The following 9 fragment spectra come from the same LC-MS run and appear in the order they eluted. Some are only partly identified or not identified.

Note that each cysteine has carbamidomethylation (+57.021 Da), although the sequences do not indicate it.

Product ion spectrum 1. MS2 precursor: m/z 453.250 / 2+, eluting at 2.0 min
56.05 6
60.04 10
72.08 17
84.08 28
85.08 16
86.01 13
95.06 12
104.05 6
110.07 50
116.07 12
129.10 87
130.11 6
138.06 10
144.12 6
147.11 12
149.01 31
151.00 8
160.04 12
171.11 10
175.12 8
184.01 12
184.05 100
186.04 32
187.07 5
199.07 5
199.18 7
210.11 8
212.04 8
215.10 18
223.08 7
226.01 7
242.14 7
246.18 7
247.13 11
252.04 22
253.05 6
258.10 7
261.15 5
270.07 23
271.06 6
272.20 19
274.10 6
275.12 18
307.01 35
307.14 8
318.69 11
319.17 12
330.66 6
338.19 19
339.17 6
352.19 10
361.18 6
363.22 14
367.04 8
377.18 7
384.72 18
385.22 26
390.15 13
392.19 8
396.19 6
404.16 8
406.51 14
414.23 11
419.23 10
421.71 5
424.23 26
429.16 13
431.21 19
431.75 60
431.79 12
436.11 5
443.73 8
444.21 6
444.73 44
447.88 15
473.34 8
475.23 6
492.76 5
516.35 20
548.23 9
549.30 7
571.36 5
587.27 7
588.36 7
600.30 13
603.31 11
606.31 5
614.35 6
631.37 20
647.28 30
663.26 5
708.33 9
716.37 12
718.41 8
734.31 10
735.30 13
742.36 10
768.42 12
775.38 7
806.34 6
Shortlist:
1. HHDVK[+43.0058]VK (65%)
Peaks accounted for: immonium V = 72.08 | immonium K-NH3 = 84.08 | immonium H = 110.07 | y1-H2O = 129.10 | y1-H2O iso1 = 130.11 | y1 = 147.11 | y2 = 246.18 | a2 = 247.13 | b2 = 275.12 | b5++ = 330.66 | y6++ = 384.72 | b3 = 390.15 | prec-NH3++ = 444.73 | y4 = 516.35 | y5-NH3 = 614.35 | y5 = 631.37 | b6-NH3 = 742.36

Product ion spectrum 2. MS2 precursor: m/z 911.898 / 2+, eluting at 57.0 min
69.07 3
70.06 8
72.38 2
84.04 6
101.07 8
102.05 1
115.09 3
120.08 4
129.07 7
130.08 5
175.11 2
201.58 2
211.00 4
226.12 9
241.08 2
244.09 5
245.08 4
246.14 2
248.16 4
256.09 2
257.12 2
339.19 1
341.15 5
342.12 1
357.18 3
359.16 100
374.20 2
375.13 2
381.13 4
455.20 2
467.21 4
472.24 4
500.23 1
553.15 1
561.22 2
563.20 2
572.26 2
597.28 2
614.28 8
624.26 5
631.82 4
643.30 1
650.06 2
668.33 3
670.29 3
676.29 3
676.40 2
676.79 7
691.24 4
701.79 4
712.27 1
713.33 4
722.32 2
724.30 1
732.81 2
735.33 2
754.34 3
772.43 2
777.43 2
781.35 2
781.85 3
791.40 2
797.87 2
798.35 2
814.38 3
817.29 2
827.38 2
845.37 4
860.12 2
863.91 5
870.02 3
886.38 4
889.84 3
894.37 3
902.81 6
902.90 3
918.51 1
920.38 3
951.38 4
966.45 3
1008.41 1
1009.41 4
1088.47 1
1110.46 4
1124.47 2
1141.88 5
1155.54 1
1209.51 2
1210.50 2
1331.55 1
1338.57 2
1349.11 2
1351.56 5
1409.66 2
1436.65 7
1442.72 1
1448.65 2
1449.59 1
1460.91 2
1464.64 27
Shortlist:
1. DLQQEVTDGDVEIPQD plus a sodium ion in place of a proton (+21.982 Da), site not determined (90%)
Peaks accounted for: immonium P = 70.06 | immonium Q = 101.07 | immonium E = 102.05 | PQ internal = 226.12 | y2-H2O = 244.09 | y2-NH3 = 245.08 | y3-H2O = 341.15 | b3 = 357.18 | y3 = 359.16 | y4-NH3 = 455.20 | y4 = 472.24 | b5 = 614.28 | y7-NH3 = 798.35 | prec-H2O++ = 902.90 | b9 = 1008.41 | y9 = 1009.41 | y10 = 1110.46 | y11 = 1209.51 | y12 = 1338.57 | b12 = 1351.56 | a13 = 1436.65 | y13-NH3 = 1449.59 | b13 = 1464.64

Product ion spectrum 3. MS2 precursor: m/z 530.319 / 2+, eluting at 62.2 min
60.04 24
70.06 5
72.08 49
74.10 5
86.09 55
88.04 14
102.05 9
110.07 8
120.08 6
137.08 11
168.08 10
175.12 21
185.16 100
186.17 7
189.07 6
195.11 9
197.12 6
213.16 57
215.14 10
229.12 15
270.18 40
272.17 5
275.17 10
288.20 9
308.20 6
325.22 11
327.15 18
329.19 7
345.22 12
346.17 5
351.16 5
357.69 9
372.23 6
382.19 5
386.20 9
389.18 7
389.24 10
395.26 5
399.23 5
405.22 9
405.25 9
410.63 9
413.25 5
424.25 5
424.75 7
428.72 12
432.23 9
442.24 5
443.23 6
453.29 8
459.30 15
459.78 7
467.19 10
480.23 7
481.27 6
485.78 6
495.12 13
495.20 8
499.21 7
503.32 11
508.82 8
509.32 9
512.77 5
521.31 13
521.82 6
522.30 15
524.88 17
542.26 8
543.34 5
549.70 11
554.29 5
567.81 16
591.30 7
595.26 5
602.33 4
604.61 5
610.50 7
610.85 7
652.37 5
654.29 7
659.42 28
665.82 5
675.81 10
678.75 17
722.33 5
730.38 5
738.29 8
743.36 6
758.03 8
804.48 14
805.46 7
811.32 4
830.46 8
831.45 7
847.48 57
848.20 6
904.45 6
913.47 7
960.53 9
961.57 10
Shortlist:
1. VLGMSLLK[+43.0058]R (90%)
Peaks accounted for: immonium S = 60.04 | immonium V = 72.08 | immonium L/I = 86.09 | y1 = 175.12 | a2 = 185.16 | a2 iso1 = 186.17 | b2 = 213.16 | b3 = 270.18 | y2-NH3 = 329.19 | y3 = 459.30 | prec-H2O++ = 521.31 | prec-NH3++ = 521.82 | y5 = 659.42 | y7-NH3 = 830.46 | y7 = 847.48

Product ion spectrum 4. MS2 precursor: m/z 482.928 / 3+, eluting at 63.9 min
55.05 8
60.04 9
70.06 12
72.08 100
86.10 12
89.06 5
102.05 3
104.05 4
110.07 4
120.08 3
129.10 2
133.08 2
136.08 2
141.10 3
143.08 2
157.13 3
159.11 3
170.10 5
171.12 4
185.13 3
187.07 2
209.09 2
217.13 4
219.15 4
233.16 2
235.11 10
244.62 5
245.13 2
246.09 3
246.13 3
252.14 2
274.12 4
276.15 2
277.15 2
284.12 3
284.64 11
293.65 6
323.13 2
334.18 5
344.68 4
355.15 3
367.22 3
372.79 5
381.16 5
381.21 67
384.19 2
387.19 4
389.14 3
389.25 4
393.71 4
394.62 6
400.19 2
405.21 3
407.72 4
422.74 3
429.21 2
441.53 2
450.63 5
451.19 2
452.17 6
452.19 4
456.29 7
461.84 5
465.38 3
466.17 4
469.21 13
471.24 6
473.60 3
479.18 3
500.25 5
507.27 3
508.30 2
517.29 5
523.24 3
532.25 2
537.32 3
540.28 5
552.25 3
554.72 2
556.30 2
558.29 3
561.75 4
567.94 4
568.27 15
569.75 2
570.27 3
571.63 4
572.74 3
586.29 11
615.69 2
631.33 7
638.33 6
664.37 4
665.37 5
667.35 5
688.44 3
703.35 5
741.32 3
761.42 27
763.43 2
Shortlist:
1. VGGGEVSVPFLQEK via the M+1 peak (60%)
Peaks accounted for: immonium S = 60.04 | immonium P = 70.06 | immonium V = 72.08 | immonium L/I = 86.10 | immonium F = 120.08 | a2 = 129.10 | y2 = 276.15 | y6++ = 381.21 | y3-NH3 = 387.19 | b5 = 400.19 | y4 = 517.29 | a7 = 558.29 | b7-H2O = 568.27 | b7 = 586.29 | y5 = 664.37 | b8-H2O = 667.35 | y6 = 761.42

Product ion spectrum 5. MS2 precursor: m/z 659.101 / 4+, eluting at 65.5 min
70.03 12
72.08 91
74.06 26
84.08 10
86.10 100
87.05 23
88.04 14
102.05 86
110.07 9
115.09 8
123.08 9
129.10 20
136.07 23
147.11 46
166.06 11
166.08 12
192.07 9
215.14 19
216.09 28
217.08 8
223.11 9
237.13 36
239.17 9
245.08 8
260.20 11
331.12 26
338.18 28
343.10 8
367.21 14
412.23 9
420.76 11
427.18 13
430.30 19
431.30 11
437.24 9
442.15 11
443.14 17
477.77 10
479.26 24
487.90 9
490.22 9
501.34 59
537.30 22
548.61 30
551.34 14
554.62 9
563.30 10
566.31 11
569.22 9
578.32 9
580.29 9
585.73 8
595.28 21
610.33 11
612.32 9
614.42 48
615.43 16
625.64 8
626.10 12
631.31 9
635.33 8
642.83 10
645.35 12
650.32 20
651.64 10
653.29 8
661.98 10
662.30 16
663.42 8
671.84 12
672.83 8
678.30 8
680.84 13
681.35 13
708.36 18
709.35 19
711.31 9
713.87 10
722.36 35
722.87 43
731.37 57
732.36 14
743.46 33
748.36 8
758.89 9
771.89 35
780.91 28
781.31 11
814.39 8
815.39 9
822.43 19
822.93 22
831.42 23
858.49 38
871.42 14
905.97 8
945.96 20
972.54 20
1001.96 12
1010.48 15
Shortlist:
1. VHTVLISTQHDETVTNDEIAAVLK (75%)
Peaks accounted for: immonium V = 72.08 | immonium T = 74.06 | immonium K-NH3 = 84.08 | immonium L/I = 86.10 | immonium N = 87.05 | immonium D = 88.04 | immonium E = 102.05 | immonium H = 110.07 | y1-H2O = 129.10 | y1 = 147.11 | b2 = 237.13 | y2 = 260.20 | TND internal = 331.12 | b3 = 338.18 | y4 = 430.30 | y9-H2O++ = 477.77 | y5 = 501.34 | y10++ = 537.30 | b15+++ = 554.62 | y11-NH3++ = 578.32 | y6 = 614.42 | b6 = 663.42 | b12-H2O++ = 671.84 | b12++ = 680.84 | b13-H2O++ = 722.36 | b13-H2O++ iso1 = 722.87 | b13++ = 731.37 | y7 = 743.46 | b14-H2O++ = 771.89 | b14++ = 780.91 | b15-H2O++ = 822.43 | b15-H2O++ iso1 = 822.93 | b15++ = 831.42 | y8 = 858.49 | b17++ = 945.96 | y9 = 972.54 | b18-NH3++ = 1001.96 | b18++ = 1010.48

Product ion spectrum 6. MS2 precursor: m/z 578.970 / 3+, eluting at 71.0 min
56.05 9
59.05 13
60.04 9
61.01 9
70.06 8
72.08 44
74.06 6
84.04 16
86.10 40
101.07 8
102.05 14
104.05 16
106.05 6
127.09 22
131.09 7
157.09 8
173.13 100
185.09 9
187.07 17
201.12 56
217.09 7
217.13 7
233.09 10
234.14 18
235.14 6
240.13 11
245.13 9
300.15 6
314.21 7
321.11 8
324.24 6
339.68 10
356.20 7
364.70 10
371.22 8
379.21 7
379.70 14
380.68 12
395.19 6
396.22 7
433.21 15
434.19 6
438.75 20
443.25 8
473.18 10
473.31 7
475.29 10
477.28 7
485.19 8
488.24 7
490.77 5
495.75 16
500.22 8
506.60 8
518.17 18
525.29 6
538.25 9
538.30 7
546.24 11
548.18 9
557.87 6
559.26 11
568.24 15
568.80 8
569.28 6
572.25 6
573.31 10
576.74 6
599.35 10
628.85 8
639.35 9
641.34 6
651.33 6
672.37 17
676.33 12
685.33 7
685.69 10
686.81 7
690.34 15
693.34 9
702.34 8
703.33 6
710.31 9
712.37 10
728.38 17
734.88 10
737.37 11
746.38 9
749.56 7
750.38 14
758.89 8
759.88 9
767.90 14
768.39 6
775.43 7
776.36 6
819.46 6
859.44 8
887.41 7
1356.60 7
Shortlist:
1. SLLEGVEMTEK[+43.0058]QLSK (80%)
2. SLLEGVEMTEKQLSK[+43.0058] (10%)
The doubt is over which residue is modified.
Peaks accounted for under the best match: a1 = 60.04 | immonium V = 72.08 | immonium E-H2O = 84.04 | immonium L/I = 86.10 | immonium E = 102.05 | immonium M = 104.05 | a2 = 173.13 | b2 = 201.12 | y2 = 234.14 | b3 = 314.21 | y6-H2O++ = 379.21 | y6-NH3++ = 379.70 | y7++ = 438.75 | b4 = 443.25 | y4 = 475.29 | y8-NH3++ = 495.75 | prec-NH3+++ = 573.31 | b6 = 599.35 | y12-H2O++ = 702.34 | b7 = 728.38 | y13-H2O++ = 758.89 | y13++ = 767.90 | y6 = 775.43 | y7-NH3 = 859.44

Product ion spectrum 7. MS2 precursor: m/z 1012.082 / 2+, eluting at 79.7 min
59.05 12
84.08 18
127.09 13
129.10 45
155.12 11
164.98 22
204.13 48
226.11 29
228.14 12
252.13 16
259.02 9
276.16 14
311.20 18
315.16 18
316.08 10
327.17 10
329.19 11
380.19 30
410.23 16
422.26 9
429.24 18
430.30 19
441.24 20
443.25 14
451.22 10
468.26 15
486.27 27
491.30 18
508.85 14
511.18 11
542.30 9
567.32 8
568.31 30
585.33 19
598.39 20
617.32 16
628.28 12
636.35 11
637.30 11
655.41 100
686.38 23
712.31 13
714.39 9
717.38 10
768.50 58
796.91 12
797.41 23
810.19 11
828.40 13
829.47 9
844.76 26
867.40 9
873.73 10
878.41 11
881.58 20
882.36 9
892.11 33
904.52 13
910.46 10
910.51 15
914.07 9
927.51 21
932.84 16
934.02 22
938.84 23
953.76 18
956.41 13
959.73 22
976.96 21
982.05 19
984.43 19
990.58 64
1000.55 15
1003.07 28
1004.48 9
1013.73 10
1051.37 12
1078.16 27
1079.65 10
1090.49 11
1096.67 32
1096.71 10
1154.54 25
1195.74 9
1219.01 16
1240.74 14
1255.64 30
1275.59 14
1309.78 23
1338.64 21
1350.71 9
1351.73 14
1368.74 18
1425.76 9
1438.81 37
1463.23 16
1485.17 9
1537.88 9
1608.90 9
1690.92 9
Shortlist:
1. GVSK[+43.0058]AVENVNTIIGPALIGK (70%)
2. [+43.0058]-GVSKAVENVNTIIGPALIGK (5%)
The doubt is over which residue is modified.
Peaks accounted for under the best match: a2 = 129.10 | y2 = 204.13 | b3-H2O = 226.11 | VNT internal = 315.16 | VSK[+43.0058]A internal = 429.24 | y4 = 430.30 | b5-H2O = 468.26 | b5 = 486.27 | b6-H2O = 567.32 | b6-NH3 = 568.31 | b6 = 585.33 | y6 = 598.39 | y7 = 655.41 | a7 = 686.38 | b7 = 714.39 | y8 = 768.50 | b8 = 828.40 | y9 = 881.58 | b9-NH3 = 910.46 | b18++ = 910.51 | y18++ = 934.02 | prec-H2O++ = 1003.07 | y11-NH3 = 1079.65 | y11 = 1096.67 | y12 = 1195.74 | b12 = 1255.64 | y13 = 1309.78 | b13-H2O = 1350.71 | b13-NH3 = 1351.73 | b13 = 1368.74 | b14 = 1425.76 | y14 = 1438.81 | y15 = 1537.88 | y16 = 1608.90

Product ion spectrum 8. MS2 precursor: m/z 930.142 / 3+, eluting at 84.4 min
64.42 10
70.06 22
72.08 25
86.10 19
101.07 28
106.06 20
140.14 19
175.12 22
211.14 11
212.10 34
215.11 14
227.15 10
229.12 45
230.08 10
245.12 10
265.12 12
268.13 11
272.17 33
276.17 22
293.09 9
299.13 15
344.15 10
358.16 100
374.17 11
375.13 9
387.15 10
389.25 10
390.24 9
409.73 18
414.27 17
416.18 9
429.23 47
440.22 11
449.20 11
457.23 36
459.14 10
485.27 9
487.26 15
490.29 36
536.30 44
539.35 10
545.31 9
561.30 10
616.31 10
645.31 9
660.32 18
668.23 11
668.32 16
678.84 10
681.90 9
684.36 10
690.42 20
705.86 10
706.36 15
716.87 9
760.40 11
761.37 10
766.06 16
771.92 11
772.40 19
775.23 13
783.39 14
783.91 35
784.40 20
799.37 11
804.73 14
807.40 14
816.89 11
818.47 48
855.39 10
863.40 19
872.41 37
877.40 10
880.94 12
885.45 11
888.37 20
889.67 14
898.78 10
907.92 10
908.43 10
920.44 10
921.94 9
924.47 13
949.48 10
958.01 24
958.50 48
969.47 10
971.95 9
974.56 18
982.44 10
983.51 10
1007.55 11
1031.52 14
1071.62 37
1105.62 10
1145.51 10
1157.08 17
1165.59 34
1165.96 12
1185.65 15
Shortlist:
1. VEEVPNGFPFEIQDNPGVQTVTLTR via the M+2 peak (99%)
Peaks accounted for: immonium P = 70.06 | immonium V = 72.08 | immonium L/I = 86.10 | y1 = 175.12 | b2 = 229.12 | FP internal = 245.12 | y2 = 276.17 | b3 = 358.16 | y3 = 389.25 | y7++ = 409.73 | a4 = 429.23 | b4 = 457.23 | y4 = 490.29 | y10++ = 536.30 | b6 = 668.32 | y6 = 690.42 | y13-H2O++ = 705.86 | y13-NH3++ = 706.36 | y7 = 818.47 | b8-NH3 = 855.39 | b8 = 872.41 | y17-NH3++ = 949.48 | y17++ = 958.01 | b9 = 969.47 | y9 = 974.56 | y18++ = 1031.52 | y10 = 1071.62 | y21-NH3++ = 1157.08 | y21++ = 1165.59 | y11 = 1185.65

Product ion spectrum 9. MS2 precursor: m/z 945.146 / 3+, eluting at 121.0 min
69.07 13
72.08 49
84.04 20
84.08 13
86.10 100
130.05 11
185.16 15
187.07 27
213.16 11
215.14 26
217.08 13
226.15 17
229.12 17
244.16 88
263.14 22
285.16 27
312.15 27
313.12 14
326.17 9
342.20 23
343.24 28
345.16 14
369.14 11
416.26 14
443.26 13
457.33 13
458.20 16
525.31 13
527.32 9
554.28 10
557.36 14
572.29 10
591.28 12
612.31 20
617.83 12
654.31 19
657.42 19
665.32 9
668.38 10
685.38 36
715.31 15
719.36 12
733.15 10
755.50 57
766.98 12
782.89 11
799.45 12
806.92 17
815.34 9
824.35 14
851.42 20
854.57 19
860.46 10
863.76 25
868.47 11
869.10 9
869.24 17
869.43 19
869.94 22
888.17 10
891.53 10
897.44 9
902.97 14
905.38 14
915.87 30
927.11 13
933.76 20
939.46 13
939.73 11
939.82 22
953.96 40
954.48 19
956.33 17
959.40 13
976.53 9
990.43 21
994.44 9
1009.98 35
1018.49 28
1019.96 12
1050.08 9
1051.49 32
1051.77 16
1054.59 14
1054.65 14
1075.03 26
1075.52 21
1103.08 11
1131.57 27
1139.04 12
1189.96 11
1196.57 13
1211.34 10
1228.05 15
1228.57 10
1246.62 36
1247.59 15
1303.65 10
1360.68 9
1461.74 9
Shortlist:
1. LDITELLEDLDAEEDENVVVTLVPK + a sodium ion in place of a proton (+21.982 Da) (site open) (90%)
Peaks accounted for: immonium V = 72.08 | immonium E-H2O = 84.04 | immonium L/I = 86.10 | y2-H2O = 226.15 | b2 = 229.12 | y2 = 244.16 | b3 = 342.20 | y3 = 343.24 | b5-H2O = 554.28 | y5 = 557.36 | b5 = 572.29 | b6 = 685.38 | y7 = 755.50 | y8 = 854.57 | y23+++ = 869.10 | prec-NH3+++ = 939.46 | y17++ = 953.96 | y18-NH3++ = 1009.98 | y18++ = 1018.49 | y19++ = 1075.03 | y20++ = 1131.57 | y22++ = 1246.62 | y24++ = 1360.68

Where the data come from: Species sampled: Morus alba. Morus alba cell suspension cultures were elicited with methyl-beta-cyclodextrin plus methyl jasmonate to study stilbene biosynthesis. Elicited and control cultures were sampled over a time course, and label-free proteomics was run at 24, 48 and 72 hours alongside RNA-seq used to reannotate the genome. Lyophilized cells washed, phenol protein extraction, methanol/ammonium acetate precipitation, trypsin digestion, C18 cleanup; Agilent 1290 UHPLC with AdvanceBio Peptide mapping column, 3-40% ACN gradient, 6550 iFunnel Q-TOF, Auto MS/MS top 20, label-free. Recorded for this sample: material: suspension culture cells; extract: total protein, phenol extraction, tryptic digest. Digestion: trypsin. The spectra come from 6550 iFunnel Q-TOF LC/MS, and fragmentation was by CID.